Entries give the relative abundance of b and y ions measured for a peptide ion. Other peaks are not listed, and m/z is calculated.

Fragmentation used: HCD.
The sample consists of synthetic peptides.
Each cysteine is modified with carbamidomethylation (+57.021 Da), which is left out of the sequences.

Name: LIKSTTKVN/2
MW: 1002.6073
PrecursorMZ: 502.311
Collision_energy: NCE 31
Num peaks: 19
133.061 14 y1
227.175 17 b2
232.129 8 y2
355.270 2 b3
360.224 5 y3
386.750 4 b7^2
389.227 100 y7^2
436.284 12 b8^2
442.302 5 b4
445.769 22 y8^2
461.272 5 y4
543.350 2 b5
562.320 13 y5
644.398 2 b6
649.352 51 y6
772.493 7 b7
777.446 57 y7
871.561 4 b8
890.531 2 y8

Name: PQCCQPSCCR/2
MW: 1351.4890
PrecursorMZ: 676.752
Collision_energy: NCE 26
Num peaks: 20
175.119 4 y1
226.119 51 b2
335.150 6 y2
386.149 19 b3
484.181 1 y7^2
495.180 5 y3
546.180 8 b4
564.196 11 y8^2
582.212 6 y4
628.225 20 y9^2
674.238 32 b5
679.265 100 y5
771.291 2 b6
807.324 16 y6
858.323 2 b7
967.354 26 y7
1018.354 2 b8
1127.385 83 y8
1178.385 2 b9
1255.443 7 y9

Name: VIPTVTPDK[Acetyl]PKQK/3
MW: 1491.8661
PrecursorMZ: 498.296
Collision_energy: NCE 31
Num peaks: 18
147.113 11 y1
213.160 28 b2
250.663 6 y4^2
275.171 5 y2
335.716 11 y5^2
403.266 2 y3
441.756 79 y7^2
492.280 51 y8^2
500.319 35 y4
541.814 22 y9^2
592.338 28 y10^2
640.864 58 y11^2
670.425 22 y5
785.452 9 y6
882.504 100 y7
983.552 35 y8
1082.620 14 y9
1183.668 7 y10